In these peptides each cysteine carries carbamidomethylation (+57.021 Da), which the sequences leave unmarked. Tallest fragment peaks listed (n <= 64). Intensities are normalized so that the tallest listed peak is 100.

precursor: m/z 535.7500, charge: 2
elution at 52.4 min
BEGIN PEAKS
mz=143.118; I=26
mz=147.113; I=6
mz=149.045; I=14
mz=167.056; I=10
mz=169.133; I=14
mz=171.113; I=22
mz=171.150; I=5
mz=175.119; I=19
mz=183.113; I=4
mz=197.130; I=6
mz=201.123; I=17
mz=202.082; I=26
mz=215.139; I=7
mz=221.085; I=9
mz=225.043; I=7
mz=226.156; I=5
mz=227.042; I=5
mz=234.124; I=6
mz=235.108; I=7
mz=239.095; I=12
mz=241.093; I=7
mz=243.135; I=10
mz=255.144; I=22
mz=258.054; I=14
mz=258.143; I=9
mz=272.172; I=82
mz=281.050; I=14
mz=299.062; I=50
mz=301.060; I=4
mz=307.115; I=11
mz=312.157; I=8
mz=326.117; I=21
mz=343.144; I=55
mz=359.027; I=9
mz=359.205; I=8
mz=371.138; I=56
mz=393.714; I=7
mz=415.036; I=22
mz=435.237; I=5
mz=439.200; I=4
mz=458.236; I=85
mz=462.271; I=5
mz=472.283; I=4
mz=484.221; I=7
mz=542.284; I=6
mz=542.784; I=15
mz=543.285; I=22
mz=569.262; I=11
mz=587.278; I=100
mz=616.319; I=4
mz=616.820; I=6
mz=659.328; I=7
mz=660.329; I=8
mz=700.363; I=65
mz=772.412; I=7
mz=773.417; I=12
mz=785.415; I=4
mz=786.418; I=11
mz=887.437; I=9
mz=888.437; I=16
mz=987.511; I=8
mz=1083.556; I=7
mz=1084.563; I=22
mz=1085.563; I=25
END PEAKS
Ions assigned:
y1: 175.119
y2: 272.172
y4: 458.236
y5: 587.278
y6: 700.363
b2: 258.054
b3: 371.138
b4: 484.221
y2-NH3: 255.144
y5-H2O: 569.262
a3: 343.144
LE-CO internal: 215.139
LE internal: 243.135
Call: CN(-17.03)ILEGEPR (more likely than not, 75%) / none of these (less likely, 25%)
Neutral mass: 1069.485 Da

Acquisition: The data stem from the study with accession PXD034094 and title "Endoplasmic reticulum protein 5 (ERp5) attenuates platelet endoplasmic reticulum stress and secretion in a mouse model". Sample from Mus musculus. Washed mouse platelets stimulated with thrombin (0.5 U/ml, 5 min); releasate and pellet lysed in SDC, reduced, alkylated, trypsin-digested, StageTip cleanup; nanoLC C18 50 cm, 70 min gradient, Orbitrap DDA top-20 HCD. Conditions of this sample: genotype: wild type; material: platelet releasate; treatment: thrombin 0.5 U/ml; time: 5 min; sex: male. Enzyme: trypsin. The instrument was Q Exactive HF, and the fragmentation method was HCD.